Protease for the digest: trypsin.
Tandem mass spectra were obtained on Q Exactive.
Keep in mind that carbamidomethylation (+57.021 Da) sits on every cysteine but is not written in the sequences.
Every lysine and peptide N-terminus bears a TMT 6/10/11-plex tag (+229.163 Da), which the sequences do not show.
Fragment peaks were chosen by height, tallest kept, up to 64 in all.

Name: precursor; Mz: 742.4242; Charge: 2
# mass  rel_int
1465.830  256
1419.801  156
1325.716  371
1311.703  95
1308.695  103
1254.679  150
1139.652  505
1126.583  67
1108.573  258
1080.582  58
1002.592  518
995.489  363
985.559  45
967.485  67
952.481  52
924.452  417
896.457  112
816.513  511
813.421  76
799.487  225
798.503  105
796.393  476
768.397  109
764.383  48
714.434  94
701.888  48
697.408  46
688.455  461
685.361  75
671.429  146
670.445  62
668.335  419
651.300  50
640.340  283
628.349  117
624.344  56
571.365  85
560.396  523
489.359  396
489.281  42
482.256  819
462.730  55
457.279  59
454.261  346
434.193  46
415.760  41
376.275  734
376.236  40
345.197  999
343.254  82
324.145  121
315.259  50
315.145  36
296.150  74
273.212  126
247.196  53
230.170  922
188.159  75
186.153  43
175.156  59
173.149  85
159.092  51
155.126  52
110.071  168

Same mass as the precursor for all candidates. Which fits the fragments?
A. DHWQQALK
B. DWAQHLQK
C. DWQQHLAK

Option A. Matched b and y ions: 15 for A, 4 for B and 7 for C.

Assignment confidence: secure, 99%
Fragment ions: 376.275 y1 +K, 489.359 y2 +L, 560.396 y3 +A, 688.455 y4 +Q, 816.513 y5 +Q, 1002.592 y6 +W, 1139.652 y7 +H, 345.197 b1 +D, 482.256 b2 +H, 668.335 b3 +W, 796.393 b4 +Q, 924.452 b5 +Q, 462.730 b5(2+), 995.489 b6 +A, 1108.573 b7 +L, 670.445 y4-H2O, 671.429 y4-NH3, 799.487 y5-NH3, 985.559 y6-NH3, 454.261 a2, 640.340 a3, 768.397 a4, 896.457 a5, 1080.582 a7, 296.150 HW-CO internal, 315.145 WQ internal, 324.145 HW internal, 110.071 imm(H), 159.092 imm(W), 230.170 intact tag